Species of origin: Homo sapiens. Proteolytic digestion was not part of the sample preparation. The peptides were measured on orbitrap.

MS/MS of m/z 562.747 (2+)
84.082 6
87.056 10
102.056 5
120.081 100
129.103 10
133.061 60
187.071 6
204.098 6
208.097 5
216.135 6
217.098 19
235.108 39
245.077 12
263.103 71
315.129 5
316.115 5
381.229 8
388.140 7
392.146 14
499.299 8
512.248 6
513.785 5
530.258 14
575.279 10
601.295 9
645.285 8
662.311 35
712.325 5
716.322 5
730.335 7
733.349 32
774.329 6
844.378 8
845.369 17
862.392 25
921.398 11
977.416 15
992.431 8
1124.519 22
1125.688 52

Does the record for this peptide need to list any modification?
No, there is none to report.

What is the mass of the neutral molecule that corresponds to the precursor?
Mass (neutral) 1123.479 Da, computed as (m/z − 1.00728) × 2.

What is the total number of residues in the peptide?
The peptide has 10 residues.

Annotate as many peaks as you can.
y1 at 133.061, y2 at 204.098, y5 at 575.279, y6 at 662.311, y7 at 733.349, y8 at 862.392, y9 at 977.416, b2 at 263.103, b3 at 392.146, b8 at 921.398, b9 at 992.431, y2-NH3 at 187.071, y3-H2O at 315.129, y3-NH3 at 316.115, y6-NH3 at 645.285, y7-NH3 at 716.322, y8-H2O at 844.378, y8-NH3 at 845.369, a2 at 235.108, int(SK) at 216.135, int(DE) at 245.077, immonium K-NH3 at 84.082, immonium N at 87.056, immonium E at 102.056, immonium F at 120.081

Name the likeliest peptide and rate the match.
FDEASKNEAN
Confidence in the match: 0.99

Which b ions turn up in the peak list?
b2, b3, b8 and b9.

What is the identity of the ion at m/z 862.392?
m/z 862.392 represents y8, namely the last 8 residues (EASKNEAN), charge 1+.